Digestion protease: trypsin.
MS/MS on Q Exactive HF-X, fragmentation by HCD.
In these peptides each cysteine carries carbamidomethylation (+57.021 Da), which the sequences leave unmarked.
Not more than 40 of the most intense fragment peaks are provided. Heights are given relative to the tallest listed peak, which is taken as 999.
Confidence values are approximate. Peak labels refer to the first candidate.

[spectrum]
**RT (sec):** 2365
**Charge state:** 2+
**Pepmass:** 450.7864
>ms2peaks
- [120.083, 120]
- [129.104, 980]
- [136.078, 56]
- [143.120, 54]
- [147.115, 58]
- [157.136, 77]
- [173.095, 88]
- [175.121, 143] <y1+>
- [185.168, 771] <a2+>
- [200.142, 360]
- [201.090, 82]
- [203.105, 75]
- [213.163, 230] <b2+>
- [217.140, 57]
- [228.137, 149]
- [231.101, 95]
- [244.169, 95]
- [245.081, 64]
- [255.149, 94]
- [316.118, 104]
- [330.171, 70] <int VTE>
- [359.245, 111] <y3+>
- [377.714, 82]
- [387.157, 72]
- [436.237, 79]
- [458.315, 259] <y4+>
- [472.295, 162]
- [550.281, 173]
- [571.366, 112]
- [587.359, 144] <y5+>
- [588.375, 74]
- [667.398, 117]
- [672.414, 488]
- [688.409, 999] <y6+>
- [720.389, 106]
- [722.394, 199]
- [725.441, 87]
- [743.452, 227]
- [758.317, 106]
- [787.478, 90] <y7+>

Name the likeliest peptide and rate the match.
1) LVTEVIAR (confidence 0.99)

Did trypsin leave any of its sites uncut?
Count: 0.